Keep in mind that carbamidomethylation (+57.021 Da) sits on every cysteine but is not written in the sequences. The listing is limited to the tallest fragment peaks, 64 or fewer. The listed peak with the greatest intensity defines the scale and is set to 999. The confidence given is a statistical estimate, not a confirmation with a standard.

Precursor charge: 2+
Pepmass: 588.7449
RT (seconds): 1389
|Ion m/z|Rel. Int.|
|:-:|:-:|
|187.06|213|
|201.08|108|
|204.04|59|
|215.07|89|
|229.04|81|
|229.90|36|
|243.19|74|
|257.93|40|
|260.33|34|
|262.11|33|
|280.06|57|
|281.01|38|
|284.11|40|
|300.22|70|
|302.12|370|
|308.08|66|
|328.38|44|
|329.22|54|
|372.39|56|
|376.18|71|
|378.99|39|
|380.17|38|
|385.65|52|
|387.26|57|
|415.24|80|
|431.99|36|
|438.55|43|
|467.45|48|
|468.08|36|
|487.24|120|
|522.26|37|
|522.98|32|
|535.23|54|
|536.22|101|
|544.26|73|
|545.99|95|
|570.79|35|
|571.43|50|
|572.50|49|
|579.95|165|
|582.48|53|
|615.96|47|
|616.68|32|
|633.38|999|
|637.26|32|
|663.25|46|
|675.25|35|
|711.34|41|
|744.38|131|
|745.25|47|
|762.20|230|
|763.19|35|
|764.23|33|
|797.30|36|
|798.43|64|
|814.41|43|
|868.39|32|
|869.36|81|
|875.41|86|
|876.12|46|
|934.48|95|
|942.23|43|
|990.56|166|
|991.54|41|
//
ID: DADLEPCNDK
Estimated confidence: 0.99
Also possible: none
PTMs: only the fixed ones; Chemical formula: C46H73N13O21S; Calculated mass: 1175.4765 Da; Backbone bonds with an ion: 7 of 9; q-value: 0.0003; Taxon: Mus musculus; Neutral mass: 1175.475 Da; Residues the ladder does not order: D1-A2, D9-K10
Assignments: y2 at 262.11, y3 at 376.18, y4 at 536.22, y5 at 633.38, y6 at 762.20, y7 at 875.41, y8 at 990.56, b2 at 187.06, b3 at 302.12, b4 at 415.24, b5 at 544.26, y6-H2O at 744.38, b3-H2O at 284.11, a4 at 387.26, p-H2O++ at 579.95, y6 isotope at 763.19, y8 isotope at 991.54

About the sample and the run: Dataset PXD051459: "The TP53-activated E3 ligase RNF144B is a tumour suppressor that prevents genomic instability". Organism of origin: Mus musculus. Conditions of this sample: material: oncogene-expressing (E1A, HRas G12V) mouse embryonic fibroblasts; genotype: control shRNA (Renilla); medium: DMEM with 10% FBS. Protease for the digest: trypsin. MS/MS on Orbitrap Eclipse, fragmentation by HCD. MS2 resolution: low (0.5 m/z tolerance).